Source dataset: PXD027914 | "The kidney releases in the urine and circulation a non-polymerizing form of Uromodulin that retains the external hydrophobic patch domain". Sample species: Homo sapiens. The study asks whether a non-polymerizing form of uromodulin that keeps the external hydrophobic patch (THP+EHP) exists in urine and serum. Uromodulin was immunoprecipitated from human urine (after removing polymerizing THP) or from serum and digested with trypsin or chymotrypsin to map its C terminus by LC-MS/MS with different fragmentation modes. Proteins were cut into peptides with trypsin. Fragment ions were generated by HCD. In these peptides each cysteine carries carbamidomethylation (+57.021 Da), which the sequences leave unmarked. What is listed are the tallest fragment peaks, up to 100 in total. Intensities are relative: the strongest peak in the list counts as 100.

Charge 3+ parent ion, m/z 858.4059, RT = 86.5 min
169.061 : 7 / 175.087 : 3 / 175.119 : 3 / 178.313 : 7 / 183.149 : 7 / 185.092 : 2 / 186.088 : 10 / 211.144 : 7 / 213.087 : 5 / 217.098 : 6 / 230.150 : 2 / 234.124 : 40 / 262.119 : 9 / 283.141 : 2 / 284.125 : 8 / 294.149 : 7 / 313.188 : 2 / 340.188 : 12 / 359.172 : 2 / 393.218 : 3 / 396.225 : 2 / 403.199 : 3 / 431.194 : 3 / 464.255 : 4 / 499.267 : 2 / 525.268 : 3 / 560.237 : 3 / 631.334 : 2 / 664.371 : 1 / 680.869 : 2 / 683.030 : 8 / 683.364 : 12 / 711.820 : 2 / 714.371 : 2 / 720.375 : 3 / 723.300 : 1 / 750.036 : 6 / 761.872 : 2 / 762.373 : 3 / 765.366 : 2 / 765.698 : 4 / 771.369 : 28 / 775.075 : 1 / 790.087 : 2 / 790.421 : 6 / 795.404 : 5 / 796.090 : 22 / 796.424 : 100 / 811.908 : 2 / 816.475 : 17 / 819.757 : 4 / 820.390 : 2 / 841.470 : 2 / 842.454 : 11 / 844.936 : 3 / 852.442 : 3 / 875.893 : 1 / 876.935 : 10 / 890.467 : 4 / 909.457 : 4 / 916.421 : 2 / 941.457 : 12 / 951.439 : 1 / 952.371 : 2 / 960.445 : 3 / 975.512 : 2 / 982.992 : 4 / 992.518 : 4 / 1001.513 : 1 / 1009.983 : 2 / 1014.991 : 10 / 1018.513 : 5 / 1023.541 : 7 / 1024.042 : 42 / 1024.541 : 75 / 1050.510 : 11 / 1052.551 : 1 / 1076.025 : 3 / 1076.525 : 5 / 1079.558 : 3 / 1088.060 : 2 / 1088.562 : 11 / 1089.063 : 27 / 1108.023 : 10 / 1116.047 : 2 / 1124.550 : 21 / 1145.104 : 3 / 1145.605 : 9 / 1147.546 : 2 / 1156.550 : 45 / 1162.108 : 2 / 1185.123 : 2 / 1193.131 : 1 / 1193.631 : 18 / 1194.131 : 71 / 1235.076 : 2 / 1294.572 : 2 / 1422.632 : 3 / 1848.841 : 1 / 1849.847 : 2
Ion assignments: 294.15 -> y(2), 393.22 -> y(3), 464.26 -> y(4), 664.37 -> y(6), 890.47 -> y(8), 631.33 -> y(11)++, 680.87 -> y(12)++, 795.40 -> y(14)++, 876.94 -> y(15)++, 941.46 -> y(16)++, 1014.99 -> y(17)++, 1050.51 -> y(18)++, 1108.02 -> y(19)++, 1156.55 -> y(20)++, 771.37 -> y(20)+++, 820.39 -> y(21)+++, 262.12 -> b(2), 359.17 -> b(3), 230.15 -> y(2)-CH4SO, 844.94 -> y(15)-CH4SO++, 909.46 -> y(16)-CH4SO++, 982.99 -> y(17)-CH4SO++, 1018.51 -> y(18)-CH4SO++, 1076.03 -> y(19)-CH4SO++, 1124.55 -> y(20)-CH4SO++, 1147.55 -> y(20)-H2O++, 234.12 -> a(2), 284.13 -> internal PDA, 431.19 -> internal FPDA, 560.24 -> internal PDAFE, 723.30 -> internal PDAFEY, 1076.53 -> y(19)-CH4SO++ isotope
Peptide: NFPDAFEYNN(+0.98)VSRQPETVAVM(+15.99)K
Match confidence: 50%
Lower-ranked matches: NFPDAFEYN(+0.98)NVSRQPETVAVM(+15.99)K (50%)
The fragments leave the site open.
Protein's organism: Homo sapiens